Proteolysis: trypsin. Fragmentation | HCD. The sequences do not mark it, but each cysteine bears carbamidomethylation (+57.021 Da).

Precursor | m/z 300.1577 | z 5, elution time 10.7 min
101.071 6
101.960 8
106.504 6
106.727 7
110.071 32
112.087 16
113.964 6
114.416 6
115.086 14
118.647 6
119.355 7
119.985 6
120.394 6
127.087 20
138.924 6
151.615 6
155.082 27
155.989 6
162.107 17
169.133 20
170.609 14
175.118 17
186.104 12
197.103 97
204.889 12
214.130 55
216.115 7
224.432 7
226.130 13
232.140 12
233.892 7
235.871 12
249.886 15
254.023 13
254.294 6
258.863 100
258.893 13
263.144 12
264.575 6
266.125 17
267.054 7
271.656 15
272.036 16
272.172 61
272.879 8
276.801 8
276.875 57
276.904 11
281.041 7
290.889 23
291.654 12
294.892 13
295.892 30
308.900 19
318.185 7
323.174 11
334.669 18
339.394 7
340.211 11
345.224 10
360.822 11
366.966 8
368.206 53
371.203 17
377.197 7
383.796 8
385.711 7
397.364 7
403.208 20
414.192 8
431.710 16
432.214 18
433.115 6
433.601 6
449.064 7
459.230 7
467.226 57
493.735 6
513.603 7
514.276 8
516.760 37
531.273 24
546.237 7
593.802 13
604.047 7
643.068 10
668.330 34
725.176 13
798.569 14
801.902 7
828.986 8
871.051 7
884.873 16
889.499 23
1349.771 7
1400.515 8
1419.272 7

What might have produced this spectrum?
1. GRPGPVAGHHQMPR	99%

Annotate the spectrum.
101.071,imm Q
110.071,imm H
112.087,imm R-NH3
175.118,y(1)
197.103,b(2)-NH3
214.130,b(2)
266.125,internal-AGH
272.172,y(2)
318.185,b(7)++
334.669,y(5)++
340.211,a(4)
368.206,b(4)
377.197,y(10)+++
403.208,y(3)
431.710,y(7)++
432.214,y(7)++ 13C
467.226,y(8)++
516.760,y(9)++
531.273,y(4)
593.802,y(11)++
668.330,y(5)

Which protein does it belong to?
Protein transport protein Sec31A (SEC31A, O94979), residues 812 to 825.

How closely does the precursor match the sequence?
theoretical_mz=300.1589; error=-3.8 ppm.